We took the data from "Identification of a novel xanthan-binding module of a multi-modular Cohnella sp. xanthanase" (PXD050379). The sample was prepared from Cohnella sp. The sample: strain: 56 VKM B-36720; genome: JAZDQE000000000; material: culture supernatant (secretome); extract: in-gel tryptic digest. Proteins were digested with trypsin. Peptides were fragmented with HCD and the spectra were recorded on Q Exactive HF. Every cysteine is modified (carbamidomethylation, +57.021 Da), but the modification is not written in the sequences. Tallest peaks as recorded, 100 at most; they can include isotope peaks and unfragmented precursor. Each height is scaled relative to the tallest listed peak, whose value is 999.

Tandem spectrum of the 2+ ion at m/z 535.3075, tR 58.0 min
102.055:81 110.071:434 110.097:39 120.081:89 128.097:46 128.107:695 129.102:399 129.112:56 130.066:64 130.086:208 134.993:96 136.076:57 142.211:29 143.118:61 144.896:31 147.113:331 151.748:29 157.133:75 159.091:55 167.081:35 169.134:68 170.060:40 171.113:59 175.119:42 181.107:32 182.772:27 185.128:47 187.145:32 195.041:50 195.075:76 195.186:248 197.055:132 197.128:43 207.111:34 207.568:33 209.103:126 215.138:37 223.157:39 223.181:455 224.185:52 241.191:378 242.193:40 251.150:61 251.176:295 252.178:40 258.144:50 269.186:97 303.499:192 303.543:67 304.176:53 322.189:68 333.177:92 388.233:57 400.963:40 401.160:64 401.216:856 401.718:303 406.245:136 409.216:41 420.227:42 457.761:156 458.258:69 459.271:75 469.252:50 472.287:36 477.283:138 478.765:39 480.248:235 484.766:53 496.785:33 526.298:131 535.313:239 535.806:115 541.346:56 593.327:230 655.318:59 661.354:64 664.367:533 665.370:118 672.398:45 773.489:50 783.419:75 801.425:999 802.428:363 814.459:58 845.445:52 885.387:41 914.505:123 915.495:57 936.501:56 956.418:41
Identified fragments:
147.11 → y1+
333.18 → y3+
480.25 → y4+
593.33 → y5+
664.37 → y6+
801.43 → y7+
401.22 → y7++
914.51 → y8+
457.76 → y8++
269.19 → b2+
406.25 → b3+
477.28 → b4+
129.10 → y1-H2O+
130.09 → y1-NH3+
258.14 → y2-H2O+
783.42 → y7-H2O+
251.18 → b2-H2O+
388.23 → b3-H2O+
459.27 → b4-H2O+
128.11 → a1+
241.19 → a2+
526.30 → precursor-H2O++
157.13 → internal AI-CO
181.11 → internal HA-CO
185.13 → internal AI
209.10 → internal HA
223.16 → internal LH-CO
251.15 → internal LH
322.19 → internal LHA
469.25 → internal HAIF
102.06 → imm. E
110.07 → imm. H
120.08 → imm. F
129.11 → a1+ 13C
242.19 → a2+ 13C
252.18 → b2-H2O+ 13C
401.72 → y7++ 13C
665.37 → y6+ 13C
802.43 → y7+ 13C
Putative peptide: (+42.01)-LLHAIFGEK
Confidence in the match: 80%
Not ruled out: none close